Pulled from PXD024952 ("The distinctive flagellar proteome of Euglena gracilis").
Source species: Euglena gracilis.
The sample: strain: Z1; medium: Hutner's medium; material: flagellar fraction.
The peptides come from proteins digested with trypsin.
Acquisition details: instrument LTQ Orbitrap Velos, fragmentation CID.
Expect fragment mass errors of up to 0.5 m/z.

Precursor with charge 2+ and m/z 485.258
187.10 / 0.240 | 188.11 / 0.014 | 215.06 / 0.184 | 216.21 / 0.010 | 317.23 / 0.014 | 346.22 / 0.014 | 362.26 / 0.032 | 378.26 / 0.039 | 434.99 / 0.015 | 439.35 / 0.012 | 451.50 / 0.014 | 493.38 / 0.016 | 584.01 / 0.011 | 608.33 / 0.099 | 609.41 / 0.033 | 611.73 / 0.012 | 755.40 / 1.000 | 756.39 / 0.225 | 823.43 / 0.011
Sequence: TLFDFAQK (high, 99%)
PTMs: none
Calculated monoisotopic mass: 968.4967 Da
Protein match: fructose-bisphosphate aldolase (alc, Q42729)
Residues: 18-25
Precursor neutral mass: 968.501 Da
Order not fixed by the main ion series: T1-L2, D4-F5, A6-Q7
Labelled peaks: {"346.22": "y3", "608.33": "y5", "755.40": "y6", "378.26": "y6++", "215.06": "b2", "362.26": "b3", "823.43": "b7", "187.10": "a2", "609.41": "y5 isotope", "756.39": "y6 isotope"}